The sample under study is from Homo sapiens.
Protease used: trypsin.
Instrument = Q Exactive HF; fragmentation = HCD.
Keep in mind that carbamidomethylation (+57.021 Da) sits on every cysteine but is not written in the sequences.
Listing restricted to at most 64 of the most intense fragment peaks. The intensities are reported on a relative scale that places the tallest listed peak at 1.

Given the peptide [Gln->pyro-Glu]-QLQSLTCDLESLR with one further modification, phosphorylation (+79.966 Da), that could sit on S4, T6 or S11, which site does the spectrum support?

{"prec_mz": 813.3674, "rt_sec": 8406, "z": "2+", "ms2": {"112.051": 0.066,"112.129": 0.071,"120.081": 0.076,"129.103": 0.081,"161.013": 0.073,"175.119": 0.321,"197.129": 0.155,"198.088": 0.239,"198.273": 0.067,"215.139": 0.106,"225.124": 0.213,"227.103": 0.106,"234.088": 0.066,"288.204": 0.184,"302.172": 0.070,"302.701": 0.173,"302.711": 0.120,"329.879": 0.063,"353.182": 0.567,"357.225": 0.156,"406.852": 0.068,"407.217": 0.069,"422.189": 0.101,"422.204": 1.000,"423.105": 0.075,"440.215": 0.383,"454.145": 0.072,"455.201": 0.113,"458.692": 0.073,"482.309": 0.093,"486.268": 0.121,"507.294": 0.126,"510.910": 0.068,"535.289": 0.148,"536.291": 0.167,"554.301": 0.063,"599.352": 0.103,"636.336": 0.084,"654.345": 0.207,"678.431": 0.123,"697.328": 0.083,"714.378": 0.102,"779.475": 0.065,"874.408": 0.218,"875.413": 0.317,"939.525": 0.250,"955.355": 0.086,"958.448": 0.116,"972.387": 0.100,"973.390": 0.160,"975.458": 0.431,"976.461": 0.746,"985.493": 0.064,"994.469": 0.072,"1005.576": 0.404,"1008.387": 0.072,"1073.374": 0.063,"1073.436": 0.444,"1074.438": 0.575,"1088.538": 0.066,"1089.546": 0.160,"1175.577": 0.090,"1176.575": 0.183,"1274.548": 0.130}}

A fit to y3 at 455.201, b6 at 654.345 and y7 at 972.387 is obtained with S11 and not with T6. Judged by b4 at 440.215, b6 at 654.345 and y8 at 1073.436, the fit is to S11 and not to S4. Answer: S11 ([Gln->pyro-Glu]-QLQSLTCDLES[Phospho]LR).

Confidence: high
Interpreted peaks: y1 = 175.119, a2 = 197.129, internal LT = 215.139, b2 = 225.124, y2 = 288.204, internal SLT = 302.172, b3 = 353.182, y3-H3PO4 = 357.225, b4-H2O = 422.204, b4 = 440.215, y3 = 455.201, y4-H3PO4 = 486.268, b5-H2O = 535.289, y5-H3PO4 = 599.352, b6-H2O = 636.336, b6 = 654.345, y5 = 697.328, y6-H3PO4 = 714.378, y7-H3PO4 = 874.408, y7-NH3 = 955.355, y7 = 972.387, y8-H3PO4 = 975.458, y8 = 1073.436, y8 M+1 = 1074.438, y9-H3PO4 = 1088.538, y10-H3PO4 = 1175.577